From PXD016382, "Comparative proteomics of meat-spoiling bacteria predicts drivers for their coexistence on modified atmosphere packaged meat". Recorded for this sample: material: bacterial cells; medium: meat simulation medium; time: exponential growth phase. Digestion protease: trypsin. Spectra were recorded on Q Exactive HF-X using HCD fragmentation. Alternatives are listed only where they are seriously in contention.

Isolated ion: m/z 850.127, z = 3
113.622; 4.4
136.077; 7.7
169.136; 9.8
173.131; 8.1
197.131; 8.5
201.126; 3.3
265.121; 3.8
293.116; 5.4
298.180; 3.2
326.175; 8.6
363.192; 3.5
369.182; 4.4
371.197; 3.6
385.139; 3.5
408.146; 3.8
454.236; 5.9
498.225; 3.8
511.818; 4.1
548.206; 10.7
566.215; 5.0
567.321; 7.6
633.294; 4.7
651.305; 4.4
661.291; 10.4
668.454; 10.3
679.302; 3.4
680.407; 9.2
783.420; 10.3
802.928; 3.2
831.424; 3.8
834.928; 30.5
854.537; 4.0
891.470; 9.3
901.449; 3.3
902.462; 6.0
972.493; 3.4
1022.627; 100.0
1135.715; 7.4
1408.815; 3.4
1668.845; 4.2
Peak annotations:
m/z 363.192: y3 +SEK
m/z 1668.845: y15
m/z 834.928: y15²⁺
m/z 891.470: y16²⁺ +L
m/z 783.420: y21³⁺
m/z 201.126: b2 +SL
m/z 298.180: b3 +P
m/z 802.928: y15-CH4SO²⁺
m/z 173.131: a2
Interpretation: SLPVEQLLPGIVM(ox)AENIHDISEK (low)
Likely also present: YEDGTIPAWPVIIAR/2 at m/z 850.97, with b2 293.116, b3 408.146, b5 566.215, y6 668.454, b6 679.302, y7 854.537, y9 1022.627, y10 1135.715, y13 1408.815